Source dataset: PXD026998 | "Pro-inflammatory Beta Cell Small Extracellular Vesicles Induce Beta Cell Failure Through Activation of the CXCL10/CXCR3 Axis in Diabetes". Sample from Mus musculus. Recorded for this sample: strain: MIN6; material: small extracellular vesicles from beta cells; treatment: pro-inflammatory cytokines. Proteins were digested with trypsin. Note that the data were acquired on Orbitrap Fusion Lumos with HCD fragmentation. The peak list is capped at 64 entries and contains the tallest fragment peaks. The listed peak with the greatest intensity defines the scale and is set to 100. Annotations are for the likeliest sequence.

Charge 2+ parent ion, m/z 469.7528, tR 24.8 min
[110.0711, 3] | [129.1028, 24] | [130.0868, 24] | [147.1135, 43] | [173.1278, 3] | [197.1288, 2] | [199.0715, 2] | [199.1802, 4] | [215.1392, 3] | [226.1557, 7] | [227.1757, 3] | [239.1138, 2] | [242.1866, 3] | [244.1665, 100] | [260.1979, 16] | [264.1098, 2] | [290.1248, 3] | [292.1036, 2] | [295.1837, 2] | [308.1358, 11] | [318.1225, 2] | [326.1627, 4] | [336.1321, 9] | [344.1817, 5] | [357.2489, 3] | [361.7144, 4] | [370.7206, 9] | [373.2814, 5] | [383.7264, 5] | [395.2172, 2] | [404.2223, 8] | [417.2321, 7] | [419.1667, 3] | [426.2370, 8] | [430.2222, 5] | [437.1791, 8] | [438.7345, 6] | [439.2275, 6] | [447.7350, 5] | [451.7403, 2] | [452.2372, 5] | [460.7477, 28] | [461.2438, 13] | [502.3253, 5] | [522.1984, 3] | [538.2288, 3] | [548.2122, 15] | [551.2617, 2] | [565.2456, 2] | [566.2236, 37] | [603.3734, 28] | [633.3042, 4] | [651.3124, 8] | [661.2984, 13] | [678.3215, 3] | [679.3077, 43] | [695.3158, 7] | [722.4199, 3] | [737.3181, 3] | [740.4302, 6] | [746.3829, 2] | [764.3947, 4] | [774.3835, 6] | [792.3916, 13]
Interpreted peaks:
147.11 → y1
260.20 → y2
373.28 → y3
502.33 → y4
437.18 → b4
566.22 → b5
679.31 → b6
792.39 → b7
129.10 → y1-H2O
130.09 → y1-NH3
242.19 → y2-H2O
419.17 → b4-H2O
548.21 → b5-H2O
661.30 → b6-H2O
774.38 → b7-H2O
538.23 → a5
651.31 → a6
764.39 → a7
460.75 → parent-H2O++
461.24 → parent-NH3++
199.18 → int. LL-CO
227.18 → int. LL
110.07 → imm(H)
Match: (+26)-HSDAELLK
Confidence in the match: probable, 90%
Other candidates: -
PTMs: an acetaldehyde adduct on the N-terminus
Calculated monoisotopic mass: 937.4869 Da
Error: +4.4 ppm
Share of listed intensity explained: 52%
Bonds covered: 4 of 7
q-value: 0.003
Organism: Mus musculus
Residues whose order the peaks leave open: H1-A4